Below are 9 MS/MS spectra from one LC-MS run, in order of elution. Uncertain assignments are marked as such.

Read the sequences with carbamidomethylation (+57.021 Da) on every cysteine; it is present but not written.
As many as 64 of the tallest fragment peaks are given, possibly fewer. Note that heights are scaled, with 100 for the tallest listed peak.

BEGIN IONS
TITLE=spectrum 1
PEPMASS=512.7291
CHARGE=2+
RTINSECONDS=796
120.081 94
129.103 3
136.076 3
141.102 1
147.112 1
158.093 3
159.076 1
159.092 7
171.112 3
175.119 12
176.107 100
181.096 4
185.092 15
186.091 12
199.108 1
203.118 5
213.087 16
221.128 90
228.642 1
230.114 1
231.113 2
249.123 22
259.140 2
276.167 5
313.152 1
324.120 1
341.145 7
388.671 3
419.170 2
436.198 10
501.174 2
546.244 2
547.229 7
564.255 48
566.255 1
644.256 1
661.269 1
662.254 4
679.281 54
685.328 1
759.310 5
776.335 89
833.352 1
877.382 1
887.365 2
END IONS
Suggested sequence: FTPDQCTR
Probability: 99%
Modifications: only the fixed ones
Bonds covered: 7 of 7
Annotation: [(120.081, "imm(F)"), (158.093, "y1-NH3"), (171.112, "internal TP-CO"), (175.119, "y1"), (181.096, "internal TP-H2O"), (185.092, "internal PD-CO"), (199.108, "internal TP"), (213.087, "internal PD"), (221.128, "a2"), (231.113, "b2-H2O"), (249.123, "b2"), (259.140, "y2-NH3"), (276.167, "y2"), (341.145, "internal PDQ"), (388.671, "y6++"), (419.170, "y3-NH3"), (436.198, "y3"), (501.174, "internal PDQC"), (546.244, "y4-H2O"), (547.229, "y4-NH3"), (564.255, "y4"), (661.269, "y5-H2O"), (662.254, "y5-NH3"), (679.281, "y5"), (759.310, "y6-NH3"), (776.335, "y6"), (877.382, "y7")]

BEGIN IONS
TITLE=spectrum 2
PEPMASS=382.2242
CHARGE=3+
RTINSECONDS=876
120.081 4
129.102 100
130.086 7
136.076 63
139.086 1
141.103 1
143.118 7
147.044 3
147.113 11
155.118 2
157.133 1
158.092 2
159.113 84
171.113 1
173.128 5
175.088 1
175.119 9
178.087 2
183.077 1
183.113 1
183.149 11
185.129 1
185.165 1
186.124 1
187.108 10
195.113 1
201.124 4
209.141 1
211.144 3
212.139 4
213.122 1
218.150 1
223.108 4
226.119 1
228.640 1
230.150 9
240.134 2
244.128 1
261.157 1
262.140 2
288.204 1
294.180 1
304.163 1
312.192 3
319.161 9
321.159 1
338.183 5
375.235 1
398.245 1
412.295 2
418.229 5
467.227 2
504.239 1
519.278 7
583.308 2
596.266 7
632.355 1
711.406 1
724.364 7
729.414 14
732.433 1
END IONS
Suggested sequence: SVTKPITVGDK
Probability: 99%
Modifications: none
Bonds covered: 8 of 10
Annotation: [(129.102, "y1-H2O"), (130.086, "y1-NH3"), (147.113, "y1"), (159.113, "a2"), (187.108, "b2"), (244.128, "y2-H2O"), (262.140, "y2"), (294.180, "internal PIT-H2O"), (312.192, "internal PIT"), (319.161, "y3"), (418.229, "y4"), (519.278, "y5"), (583.308, "internal PITVGD"), (632.355, "y6"), (711.406, "y7-H2O"), (729.414, "y7")]

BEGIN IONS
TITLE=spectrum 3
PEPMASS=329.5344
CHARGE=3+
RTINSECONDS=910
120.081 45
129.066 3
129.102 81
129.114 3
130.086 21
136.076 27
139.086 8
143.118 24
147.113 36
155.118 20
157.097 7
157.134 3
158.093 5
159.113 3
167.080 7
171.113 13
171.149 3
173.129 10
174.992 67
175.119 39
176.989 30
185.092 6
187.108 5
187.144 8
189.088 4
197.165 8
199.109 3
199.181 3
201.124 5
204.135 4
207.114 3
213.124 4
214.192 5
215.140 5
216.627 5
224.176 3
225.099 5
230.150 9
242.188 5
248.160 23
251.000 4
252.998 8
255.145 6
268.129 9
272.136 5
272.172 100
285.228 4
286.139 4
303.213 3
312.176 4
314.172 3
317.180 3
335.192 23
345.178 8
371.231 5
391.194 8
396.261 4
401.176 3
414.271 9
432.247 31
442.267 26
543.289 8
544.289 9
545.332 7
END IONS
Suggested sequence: KIEALPSTK
Probability: 99%
Modifications: none
Bonds covered: 7 of 8
Annotation: [(129.102, "y1-H2O"), (130.086, "y1-NH3"), (147.113, "y1"), (213.124, "b4-NH3++"), (214.192, "a2"), (216.627, "y4++"), (224.176, "b2-H2O"), (230.150, "y2-H2O"), (242.188, "b2"), (248.160, "y2"), (268.129, "internal PST-H2O"), (286.139, "internal PST"), (314.172, "internal IEA"), (317.180, "y3-H2O"), (335.192, "y3"), (371.231, "b3"), (414.271, "a4"), (432.247, "y4"), (442.267, "b4"), (545.332, "y5")]

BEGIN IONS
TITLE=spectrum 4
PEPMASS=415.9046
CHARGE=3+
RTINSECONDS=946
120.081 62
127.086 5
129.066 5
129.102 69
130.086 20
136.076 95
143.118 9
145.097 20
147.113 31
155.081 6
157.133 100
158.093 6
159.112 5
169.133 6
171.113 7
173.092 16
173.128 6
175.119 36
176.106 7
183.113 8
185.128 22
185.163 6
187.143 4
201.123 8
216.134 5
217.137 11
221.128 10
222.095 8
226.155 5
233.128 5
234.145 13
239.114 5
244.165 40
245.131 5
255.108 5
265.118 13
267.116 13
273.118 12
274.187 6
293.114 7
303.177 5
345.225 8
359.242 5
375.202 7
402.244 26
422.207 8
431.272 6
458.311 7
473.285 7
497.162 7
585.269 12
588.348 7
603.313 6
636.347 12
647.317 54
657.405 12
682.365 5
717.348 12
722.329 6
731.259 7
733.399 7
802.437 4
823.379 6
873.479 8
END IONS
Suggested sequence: KMLAEELKQR
Probability: 90%
Modifications: none
Bonds covered: 5 of 9
Annotation: [(158.093, "y1-NH3"), (175.119, "y1"), (303.177, "y2"), (431.272, "y3"), (802.437, "y6"), (873.479, "y7")]
Apparently also in the isolation window: MYETHYGMSK, charge 3, m/z 416.18; its peaks: y1 147.113, y2 234.145, y4 422.207, y5 585.269, y6 722.329, y7 823.379

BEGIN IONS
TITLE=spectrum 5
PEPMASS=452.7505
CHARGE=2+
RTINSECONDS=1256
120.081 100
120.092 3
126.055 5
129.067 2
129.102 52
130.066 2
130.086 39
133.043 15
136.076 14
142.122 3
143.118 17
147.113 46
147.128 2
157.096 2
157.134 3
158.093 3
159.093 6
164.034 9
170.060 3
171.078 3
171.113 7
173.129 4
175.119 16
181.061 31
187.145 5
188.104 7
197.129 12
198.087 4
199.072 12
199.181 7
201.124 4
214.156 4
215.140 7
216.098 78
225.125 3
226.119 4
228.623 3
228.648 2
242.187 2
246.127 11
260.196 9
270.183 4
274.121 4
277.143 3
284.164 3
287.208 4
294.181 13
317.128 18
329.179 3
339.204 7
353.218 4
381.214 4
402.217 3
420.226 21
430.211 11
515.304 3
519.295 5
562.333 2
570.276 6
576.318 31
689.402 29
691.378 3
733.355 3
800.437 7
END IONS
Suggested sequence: SQLGVCIK
Probability: 99%
Modifications: only the fixed ones
Bonds covered: 6 of 7
Annotation: [(129.102, "y1-H2O"), (130.086, "y1-NH3"), (133.043, "imm(C(cam))"), (147.113, "y1"), (188.104, "a2"), (198.087, "b2-H2O"), (199.072, "b2-NH3"), (216.098, "b2"), (242.187, "y2-H2O"), (260.196, "y2"), (270.183, "internal LGV"), (317.128, "internal GVC"), (329.179, "b3"), (402.217, "y3-H2O"), (420.226, "y3"), (430.211, "internal LGVC"), (519.295, "y4"), (576.318, "y5"), (689.402, "y6"), (800.437, "y7-NH3")]

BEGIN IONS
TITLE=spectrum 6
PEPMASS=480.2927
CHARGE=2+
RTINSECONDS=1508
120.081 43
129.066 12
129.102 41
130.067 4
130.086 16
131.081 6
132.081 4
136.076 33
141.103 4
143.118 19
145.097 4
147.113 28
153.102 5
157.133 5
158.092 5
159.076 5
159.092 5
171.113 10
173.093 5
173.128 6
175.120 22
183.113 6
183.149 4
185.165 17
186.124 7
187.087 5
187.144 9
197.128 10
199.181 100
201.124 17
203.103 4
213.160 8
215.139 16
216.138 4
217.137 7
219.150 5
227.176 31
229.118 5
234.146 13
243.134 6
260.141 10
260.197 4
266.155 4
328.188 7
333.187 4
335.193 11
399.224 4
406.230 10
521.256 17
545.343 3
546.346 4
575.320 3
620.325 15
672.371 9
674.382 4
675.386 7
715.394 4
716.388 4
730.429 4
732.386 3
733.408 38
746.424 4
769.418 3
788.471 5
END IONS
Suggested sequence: LILVDATSK
Probability: 99%
Modifications: none
Bonds covered: 7 of 8
Annotation: [(129.102, "y1-H2O"), (130.086, "y1-NH3"), (147.113, "y1"), (199.181, "a2"), (216.138, "y2-H2O"), (227.176, "b2"), (234.146, "y2"), (328.188, "internal LVD"), (335.193, "y3"), (399.224, "internal LVDA"), (406.230, "y4"), (521.256, "y5"), (620.325, "y6"), (715.394, "y7-H2O"), (716.388, "y7-NH3"), (733.408, "y7")]

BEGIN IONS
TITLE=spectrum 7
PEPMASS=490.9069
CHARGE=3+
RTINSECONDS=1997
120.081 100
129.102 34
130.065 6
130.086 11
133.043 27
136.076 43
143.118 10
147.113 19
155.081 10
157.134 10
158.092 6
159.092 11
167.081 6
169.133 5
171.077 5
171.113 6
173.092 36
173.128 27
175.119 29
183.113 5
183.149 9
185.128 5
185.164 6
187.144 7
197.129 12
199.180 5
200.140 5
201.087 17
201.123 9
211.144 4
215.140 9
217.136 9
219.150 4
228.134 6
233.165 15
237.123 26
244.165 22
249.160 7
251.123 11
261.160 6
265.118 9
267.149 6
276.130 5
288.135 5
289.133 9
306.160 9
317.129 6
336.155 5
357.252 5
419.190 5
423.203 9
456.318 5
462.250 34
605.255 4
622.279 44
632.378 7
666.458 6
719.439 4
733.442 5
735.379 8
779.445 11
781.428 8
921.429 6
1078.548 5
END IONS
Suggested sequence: TYATLGEICGVMR
Probability: 99%
Modifications: only the fixed ones
Bonds covered: 7 of 12
Annotation: [(133.043, "imm(C(cam))"), (136.076, "imm(Y)"), (158.092, "y1-NH3"), (175.119, "y1"), (237.123, "a2"), (265.118, "b2"), (288.135, "internal GVM"), (289.133, "y2-NH3"), (306.160, "y2"), (317.129, "internal CGV"), (336.155, "b3"), (419.190, "b4-H2O"), (462.250, "y4"), (605.255, "y5-NH3"), (622.279, "y5"), (921.429, "y8")]

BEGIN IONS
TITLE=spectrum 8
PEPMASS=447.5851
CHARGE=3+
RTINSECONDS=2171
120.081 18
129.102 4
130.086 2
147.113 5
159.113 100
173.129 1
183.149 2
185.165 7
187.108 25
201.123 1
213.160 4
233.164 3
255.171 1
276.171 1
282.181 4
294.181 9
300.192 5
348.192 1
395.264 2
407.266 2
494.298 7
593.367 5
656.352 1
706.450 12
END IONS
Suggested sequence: FLDVPLVLCHK
Probability: 60%
Annotation: [(120.081, "imm(F)"), (129.102, "y1-H2O"), (130.086, "y1-NH3"), (147.113, "y1"), (233.164, "a2"), (348.192, "a3"), (656.352, "y5")]

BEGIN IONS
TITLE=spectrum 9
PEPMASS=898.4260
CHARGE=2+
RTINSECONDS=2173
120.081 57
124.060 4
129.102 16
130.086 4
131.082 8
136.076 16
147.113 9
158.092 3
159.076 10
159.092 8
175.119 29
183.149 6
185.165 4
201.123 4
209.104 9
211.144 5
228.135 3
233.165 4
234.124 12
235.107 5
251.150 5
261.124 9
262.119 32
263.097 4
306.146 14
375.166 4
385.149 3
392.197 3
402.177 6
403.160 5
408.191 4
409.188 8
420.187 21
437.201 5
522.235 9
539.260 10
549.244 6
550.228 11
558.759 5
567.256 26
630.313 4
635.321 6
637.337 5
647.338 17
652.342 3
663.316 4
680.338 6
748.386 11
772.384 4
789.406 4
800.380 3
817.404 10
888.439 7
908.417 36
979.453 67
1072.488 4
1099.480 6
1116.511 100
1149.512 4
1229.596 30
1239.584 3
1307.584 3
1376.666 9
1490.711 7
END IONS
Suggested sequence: SAFNFIHACTPIMMR
Probability: 99%
Modifications: only the fixed ones
Bonds covered: 11 of 14
Annotation: [(120.081, "imm(F)"), (131.082, "a2"), (158.092, "y1-NH3"), (159.076, "b2"), (175.119, "y1"), (183.149, "internal PI-CO"), (209.104, "internal HA"), (211.144, "internal PI"), (234.124, "internal FN-CO"), (251.150, "internal IH"), (262.119, "internal FN"), (306.146, "b3"), (402.177, "b4-H2O"), (403.160, "b4-NH3"), (409.188, "internal FNF"), (420.187, "b4"), (437.201, "y3"), (539.260, "a5"), (549.244, "b5-H2O"), (550.228, "b5-NH3"), (558.759, "y9++"), (567.256, "b5"), (630.313, "y5-NH3"), (647.338, "y5"), (652.342, "a6"), (663.316, "b6-NH3"), (680.338, "b6"), (748.386, "y6"), (789.406, "a7"), (800.380, "b7-NH3"), (817.404, "b7"), (888.439, "b8"), (908.417, "y7"), (979.453, "y8"), (1099.480, "y9-NH3"), (1116.511, "y9"), (1149.512, "b10"), (1229.596, "y10"), (1376.666, "y11")]

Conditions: The enzyme used for digestion was trypsin. Spectra from Q Exactive HF, fragmentation method HCD.